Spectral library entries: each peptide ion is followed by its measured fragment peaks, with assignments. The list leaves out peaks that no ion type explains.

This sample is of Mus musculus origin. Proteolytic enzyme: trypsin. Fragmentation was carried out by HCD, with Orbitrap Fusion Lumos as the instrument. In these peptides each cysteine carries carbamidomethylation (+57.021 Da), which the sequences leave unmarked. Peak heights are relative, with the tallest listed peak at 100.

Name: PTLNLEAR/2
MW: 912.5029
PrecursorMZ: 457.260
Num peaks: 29
158.092 5 y1-NH3
171.112 47 a2
175.119 23 y1
181.097 28 b2-H2O
187.144 11 int TL-CO
197.129 3 int TL-H2O
199.107 33 b2
200.139 3 int LN-CO
215.139 4 int TL
228.134 11 int LN
229.131 6 y2-NH3
246.156 41 y2
294.181 8 b3-H2O
312.193 2 b3
329.181 6 int TLN
341.220 3 int LNL
357.180 3 int NLE
358.171 3 y3-NH3
375.199 13 y3
442.265 2 int TLNL
471.253 3 y4-NH3
488.283 18 y4
585.300 11 y5-NH3
602.326 54 y5
698.384 3 y6-NH3
715.410 95 y6
798.446 7 y7-H2O
799.437 6 y7-NH3
816.458 100 y7
Reliability: 0.99